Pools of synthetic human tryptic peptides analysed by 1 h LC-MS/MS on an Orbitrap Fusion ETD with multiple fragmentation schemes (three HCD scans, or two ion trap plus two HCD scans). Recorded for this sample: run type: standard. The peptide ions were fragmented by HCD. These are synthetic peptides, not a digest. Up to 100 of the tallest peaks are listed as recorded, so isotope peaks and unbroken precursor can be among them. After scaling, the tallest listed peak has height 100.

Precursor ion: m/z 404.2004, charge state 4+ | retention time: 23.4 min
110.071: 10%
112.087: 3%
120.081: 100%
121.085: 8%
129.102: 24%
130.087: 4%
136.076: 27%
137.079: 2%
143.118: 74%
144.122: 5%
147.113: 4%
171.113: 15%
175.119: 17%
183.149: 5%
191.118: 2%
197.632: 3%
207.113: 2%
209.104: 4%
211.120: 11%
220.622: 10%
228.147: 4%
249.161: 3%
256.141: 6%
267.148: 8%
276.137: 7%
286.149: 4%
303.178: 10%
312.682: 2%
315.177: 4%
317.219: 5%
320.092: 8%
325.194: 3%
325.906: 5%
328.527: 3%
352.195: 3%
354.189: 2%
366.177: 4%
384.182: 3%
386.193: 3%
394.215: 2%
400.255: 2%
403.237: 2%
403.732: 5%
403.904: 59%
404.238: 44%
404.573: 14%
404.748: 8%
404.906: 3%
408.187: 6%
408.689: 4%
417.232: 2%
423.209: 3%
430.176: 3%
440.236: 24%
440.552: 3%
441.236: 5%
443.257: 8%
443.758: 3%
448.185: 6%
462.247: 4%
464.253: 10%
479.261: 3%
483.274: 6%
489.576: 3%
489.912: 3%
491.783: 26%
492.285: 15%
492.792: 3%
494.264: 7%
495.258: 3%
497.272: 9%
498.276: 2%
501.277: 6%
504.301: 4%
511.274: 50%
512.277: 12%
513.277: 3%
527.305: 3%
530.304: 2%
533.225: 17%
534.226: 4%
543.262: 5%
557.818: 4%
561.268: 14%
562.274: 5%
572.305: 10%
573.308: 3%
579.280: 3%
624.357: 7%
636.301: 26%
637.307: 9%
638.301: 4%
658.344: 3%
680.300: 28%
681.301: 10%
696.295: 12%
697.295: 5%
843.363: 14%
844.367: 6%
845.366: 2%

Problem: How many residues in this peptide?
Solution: Its length is 13 residues.

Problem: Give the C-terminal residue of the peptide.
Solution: R (arginine).

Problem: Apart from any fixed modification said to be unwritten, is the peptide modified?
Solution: No reportable modification.

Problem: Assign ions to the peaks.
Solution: 175.119: y1 +R, 303.178: y2 +Q, 440.236: y3 +H, 220.622: y3 2+, 511.274: y4 +A, 256.141: y4 2+, 624.357: y5 +I, 312.682: y5 2+, 394.215: y6 2+ +Y, 440.552: y11 3+, 489.576: y12 3+ +F, 286.149: y2-NH3, 423.209: y3-NH3, 267.148: a2, 110.071: imm H, 112.087: imm R-NH3, 120.081: imm F, 136.076: imm Y, 121.085: imm F isotope, 137.079: imm Y isotope, 441.236: y3 isotope, 489.912: y12 3+ isotope, 512.277: y4 isotope, 513.277: y4 2nd isotope

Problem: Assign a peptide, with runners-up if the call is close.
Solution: FFSRSSDYIAHQR (secure)

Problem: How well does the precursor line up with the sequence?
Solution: m/z (calc) = 404.2009; error = -1.3 ppm.

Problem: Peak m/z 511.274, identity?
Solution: What appears at m/z 511.274 is y4, namely the last 4 residues (AHQR), charge 1+.

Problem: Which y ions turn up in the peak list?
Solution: y1, y2, y3, y4, y5, y6, y11 and y12.